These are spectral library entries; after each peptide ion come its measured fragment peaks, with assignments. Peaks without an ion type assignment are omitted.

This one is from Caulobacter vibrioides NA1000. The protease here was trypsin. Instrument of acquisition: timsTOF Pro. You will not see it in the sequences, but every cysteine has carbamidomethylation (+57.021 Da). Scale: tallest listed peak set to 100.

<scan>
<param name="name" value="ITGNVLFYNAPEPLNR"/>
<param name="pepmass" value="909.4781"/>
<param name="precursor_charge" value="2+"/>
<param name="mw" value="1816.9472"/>
<mz_array>402.245 457.274 468.244 485.268 499.295 580.347 581.326 598.354 725.396 728.398 745.419 796.427 802.417 1073.533 1075.558 1190.612 1220.602 1333.708</mz_array>
<intensity_array>9.25 11.66 10.32 42.36 100.00 8.58 28.01 28.95 85.27 17.29 33.52 68.11 7.50 45.18 26.28 21.32 32.43 20.11</intensity_array>
<ann>"y_3" "a_5" "b_5-NH3" "b_5" "y_4" "b_6-H2O" "b_6-NH3" "b_6" "y_6" "b_7-NH3" "b_7" "y_7" "y_14^2" "y_9" "b_10-H2O" "b_11" "y_10" "y_11"</ann>
</scan>
Chance of being right: 0.99

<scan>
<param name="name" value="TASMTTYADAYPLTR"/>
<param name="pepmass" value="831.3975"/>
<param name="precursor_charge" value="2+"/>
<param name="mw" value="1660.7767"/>
<mz_array>260.120 373.149 389.244 464.218 474.204 486.300 492.205 575.245 649.371 809.347 822.393 822.891 835.429 906.467 1069.531 1170.576 1661.782</mz_array>
<intensity_array>14.78 25.29 14.11 19.70 38.99 81.07 14.25 11.18 30.90 18.90 22.10 27.42 71.87 82.64 53.26 100.00 33.28</intensity_array>
<ann>"b_3" "b_4-H2O" "y_3" "a_5" "b_5-H2O" "y_4" "b_5" "b_6-H2O" "y_5" "b_8-H2O" "precursor-H2O^2" "precursor-NH3^2" "y_7" "y_8" "y_9" "y_10" "precursor"</ann>
</scan>
Chance of being right: 0.99

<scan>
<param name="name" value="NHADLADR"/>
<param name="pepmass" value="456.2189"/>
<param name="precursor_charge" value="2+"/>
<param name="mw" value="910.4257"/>
<mz_array>235.078 252.110 306.115 323.145 361.181 438.179 474.268 572.263 589.293 642.321 660.329 797.385 911.427</mz_array>
<intensity_array>13.85 9.28 2.97 4.71 11.34 6.59 20.95 5.49 49.56 6.04 100.00 27.12 44.36</intensity_array>
<ann>"b_2-NH3" "b_2" "b_3-NH3" "b_3" "y_3" "b_4" "y_4" "y_5-NH3" "y_5" "y_6-H2O" "y_6" "y_7" "precursor"</ann>
</scan>
Chance of being right: 0.98

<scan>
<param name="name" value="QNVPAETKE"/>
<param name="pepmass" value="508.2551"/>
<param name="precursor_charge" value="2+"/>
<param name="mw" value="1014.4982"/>
<mz_array>225.097 226.080 243.110 328.669 337.668 342.172 377.200 399.187 435.226 488.238 492.257 506.243 510.266 527.282 559.267 577.281 656.324 674.331 722.340 773.396 850.433 887.443</mz_array>
<intensity_array>1.96 2.95 2.41 2.21 24.26 6.09 2.90 2.45 6.46 3.64 2.09 4.91 2.29 10.14 1.96 13.99 7.77 100.00 6.95 12.10 2.05 6.17</intensity_array>
<ann>"b_2-H2O" "b_2-NH3" "b_2" "y_6-H2O^2" "y_6^2" "b_3" "y_3" "internal PAET" "y_8-H2O^2" "y_4-H2O" "b_5-H2O" "y_4" "b_5" "internal PAETK" "y_5-H2O" "y_5" "y_6-H2O" "y_6" "b_7-H2O" "y_7" "b_8-H2O" "y_8"</ann>
</scan>
Chance of being right: 0.99